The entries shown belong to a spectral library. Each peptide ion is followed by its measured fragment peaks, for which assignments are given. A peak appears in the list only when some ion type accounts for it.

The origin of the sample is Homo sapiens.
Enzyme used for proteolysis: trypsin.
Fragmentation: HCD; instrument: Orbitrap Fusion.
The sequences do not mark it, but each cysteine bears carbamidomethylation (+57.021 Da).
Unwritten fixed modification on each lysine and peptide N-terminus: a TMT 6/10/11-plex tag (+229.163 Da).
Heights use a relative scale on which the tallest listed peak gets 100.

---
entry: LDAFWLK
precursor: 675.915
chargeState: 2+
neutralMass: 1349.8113
mz: [120.081,230.170,343.254,376.275,458.281,489.360,529.319,862.466,893.547,975.551,1008.573]
intensity: [38,83,21,100,54,37,22,30,44,21,28]
annotation: ["imm. F","intact tag","b1","y1","b2","y2","b3","b5","y5","b6","y6"]
Match confidence: confident, 99%

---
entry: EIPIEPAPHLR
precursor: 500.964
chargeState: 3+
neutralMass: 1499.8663
mz: [102.055,110.071,141.102,169.097,175.119,230.170,261.661,345.706,359.212,401.221,444.302,472.297,505.286,522.315,569.350,593.352,654.439,682.434,690.405,783.484,801.439,811.477,819.448]
intensity: [15,15,9,8,9,12,20,8,14,7,8,100,6,49,10,12,10,43,87,6,8,30,15]
annotation: ["imm. E","imm. H","int(PA-28)","int(PA)","y1","intact tag","y4^2","y6^2","b1","y7-18^2","a2","b2","y4-17","y4","b3","y5","a4","b4","y6","a5","y7-18","b5","y7"]
Match confidence: confident, 99%

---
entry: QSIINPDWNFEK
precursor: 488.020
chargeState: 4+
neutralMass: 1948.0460
mz: [102.055,120.081,159.092,185.092,212.103,213.087,228.134,230.170,327.130,358.229,376.275,399.166,417.266,427.250,445.261,505.319,513.209,530.350,540.334,558.345,574.287,582.798,652.387,671.430,749.404,766.430,785.472,935.486,952.510,997.552,1067.537]
intensity: [7,59,36,6,7,23,8,16,5,17,100,8,5,14,64,77,13,18,11,94,5,7,33,38,7,22,35,5,11,20,6]
annotation: ["imm. E","imm. F","imm. W","int(PD-28)","int(NP)","int(PD)","int(IN)","intact tag","int(NPD)","b1","y1","int(PDW)","a2","b2-18","b2","y2","int(NPDW)","a3","b3-18","b3","y7-17^2","y7^2","y3","b4","y4-17","y4","b5","y5-17","y5","b7","y6"]
Match confidence: confident, 99%